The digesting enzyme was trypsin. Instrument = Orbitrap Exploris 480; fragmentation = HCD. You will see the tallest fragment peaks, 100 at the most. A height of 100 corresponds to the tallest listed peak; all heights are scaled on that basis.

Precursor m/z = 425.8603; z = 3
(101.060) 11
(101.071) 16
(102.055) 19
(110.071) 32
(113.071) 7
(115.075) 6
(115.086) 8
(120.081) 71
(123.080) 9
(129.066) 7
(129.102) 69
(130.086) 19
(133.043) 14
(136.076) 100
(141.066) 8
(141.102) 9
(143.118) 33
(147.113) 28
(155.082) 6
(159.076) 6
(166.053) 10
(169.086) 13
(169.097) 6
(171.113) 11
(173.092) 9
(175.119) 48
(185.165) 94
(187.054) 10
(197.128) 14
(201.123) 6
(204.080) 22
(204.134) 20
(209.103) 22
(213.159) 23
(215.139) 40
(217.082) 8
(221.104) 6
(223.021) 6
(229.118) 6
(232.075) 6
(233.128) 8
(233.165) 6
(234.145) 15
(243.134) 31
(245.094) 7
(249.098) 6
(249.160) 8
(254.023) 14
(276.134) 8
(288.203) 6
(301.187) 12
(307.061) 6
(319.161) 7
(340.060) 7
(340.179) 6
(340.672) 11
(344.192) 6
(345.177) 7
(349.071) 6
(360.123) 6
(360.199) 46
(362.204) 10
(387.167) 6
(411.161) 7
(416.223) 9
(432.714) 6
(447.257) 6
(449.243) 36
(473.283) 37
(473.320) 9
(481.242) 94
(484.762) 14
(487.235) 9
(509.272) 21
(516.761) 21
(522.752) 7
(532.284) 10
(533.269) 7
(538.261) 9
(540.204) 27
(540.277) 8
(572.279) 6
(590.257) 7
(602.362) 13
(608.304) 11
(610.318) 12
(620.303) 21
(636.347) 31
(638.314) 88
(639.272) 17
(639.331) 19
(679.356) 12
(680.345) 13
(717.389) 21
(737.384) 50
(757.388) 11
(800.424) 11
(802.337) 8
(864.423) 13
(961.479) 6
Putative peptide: C(+57.02)AASEFYKDGK
Posterior probability: 99%
Modified residues: carbamidomethylation on C1; Error: -0.8 ppm; Explained intensity: 23%; Cleavages seen: 8 of 10; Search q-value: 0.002; Precursor neutral mass: 1274.559 Da
Peak labels: 102.055: imm(E) | 120.081: imm(F) | 129.102: y1-H2O+ | 130.086: y1-NH3+ | 133.043: a1+ | 136.076: imm(Y) | 147.113: y1+ | 204.080: a2+ | 204.134: y2+ | 232.075: b2+ | 319.161: y3+ | 447.257: y4+ | 487.235: y8++ | 522.752: y9++ | 610.318: y5+ | 757.388: y6+